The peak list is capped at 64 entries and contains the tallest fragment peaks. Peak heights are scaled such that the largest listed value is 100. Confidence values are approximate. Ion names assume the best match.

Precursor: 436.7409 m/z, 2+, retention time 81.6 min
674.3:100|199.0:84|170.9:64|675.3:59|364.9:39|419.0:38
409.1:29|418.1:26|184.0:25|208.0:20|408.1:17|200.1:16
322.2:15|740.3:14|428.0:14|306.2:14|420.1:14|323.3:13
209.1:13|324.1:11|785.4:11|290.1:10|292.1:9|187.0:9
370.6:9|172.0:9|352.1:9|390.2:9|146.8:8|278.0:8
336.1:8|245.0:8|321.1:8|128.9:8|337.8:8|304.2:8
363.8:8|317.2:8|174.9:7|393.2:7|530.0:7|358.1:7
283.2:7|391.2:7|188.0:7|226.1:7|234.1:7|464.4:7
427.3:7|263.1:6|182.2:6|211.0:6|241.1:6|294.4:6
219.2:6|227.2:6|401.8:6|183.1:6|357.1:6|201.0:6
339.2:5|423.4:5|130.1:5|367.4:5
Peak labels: 146.8 (y1 +K); 674.3 (y5); 199.0 (b2 +PT); 409.1 (b4 +PL); 170.9 (a2); 278.0 (y2 or b3-H2O)
Possible peptides:
1) PTPLWMK | more likely than not
Precursor neutral mass: 871.467 Da

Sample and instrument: Sample species: Escherichia coli. The sample: material: cells. Digested with trypsin. These are CID spectra acquired on LTQ Orbitrap Elite. Low-resolution MS/MS; allow 0.5 m/z on fragment masses.